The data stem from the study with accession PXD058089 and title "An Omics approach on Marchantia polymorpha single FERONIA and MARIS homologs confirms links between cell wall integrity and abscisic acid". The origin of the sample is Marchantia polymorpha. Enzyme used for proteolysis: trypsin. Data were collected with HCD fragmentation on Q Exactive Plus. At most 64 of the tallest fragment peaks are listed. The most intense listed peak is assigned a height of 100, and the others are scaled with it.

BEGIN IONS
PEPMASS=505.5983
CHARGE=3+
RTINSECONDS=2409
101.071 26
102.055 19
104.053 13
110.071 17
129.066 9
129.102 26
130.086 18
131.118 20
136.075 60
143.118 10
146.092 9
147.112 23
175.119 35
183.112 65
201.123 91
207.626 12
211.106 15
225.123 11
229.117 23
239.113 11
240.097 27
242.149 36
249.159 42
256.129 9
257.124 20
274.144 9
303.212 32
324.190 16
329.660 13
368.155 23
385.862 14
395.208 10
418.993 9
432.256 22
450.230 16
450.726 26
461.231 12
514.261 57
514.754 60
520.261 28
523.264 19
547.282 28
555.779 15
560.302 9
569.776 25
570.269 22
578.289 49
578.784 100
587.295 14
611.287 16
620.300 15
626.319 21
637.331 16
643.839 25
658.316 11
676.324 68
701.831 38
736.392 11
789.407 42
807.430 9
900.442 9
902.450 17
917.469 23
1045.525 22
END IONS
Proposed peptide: EVLQQQIEDEKR
How sure: near certain, 99%
PTMs: none; Mass error: -0.4 ppm; Bonds covered: 10 of 11; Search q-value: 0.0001; Protein's organism: Marchantia polymorpha; Neutral mass: 1513.773 Da; Residues whose order the peaks leave open: E1-V2
Interpreted peaks: y9-NH3²⁺ at 578.784 | a2 at 201.123 | y5 at 676.324 | y8-NH3²⁺ at 514.754 | y8-H2O²⁺ at 514.261 | y9-H2O²⁺ at 578.289 | y6 at 789.407 | internal LQ at 242.149 | y1 at 175.119 | y2 at 303.212 | y4 at 547.282 | Q immonium at 101.071 | y7-NH3²⁺ at 450.726 | y10²⁺ at 643.839 | y7 at 917.469 | b2 at 229.117 | y3 at 432.256 | y8 at 1045.525 | internal QQ at 257.124 | y8²⁺ at 523.264 | a1 at 102.055 | y7-H2O²⁺ at 450.230 | b3-H2O at 324.190 | b2-H2O at 211.106 | y9²⁺ at 587.295 | y5-H2O²⁺ at 329.660 | y3-H2O²⁺ at 207.626 | y5-H2O at 658.316 | y6²⁺ at 395.208 | y4²⁺ at 274.144 | y7-NH3 at 900.442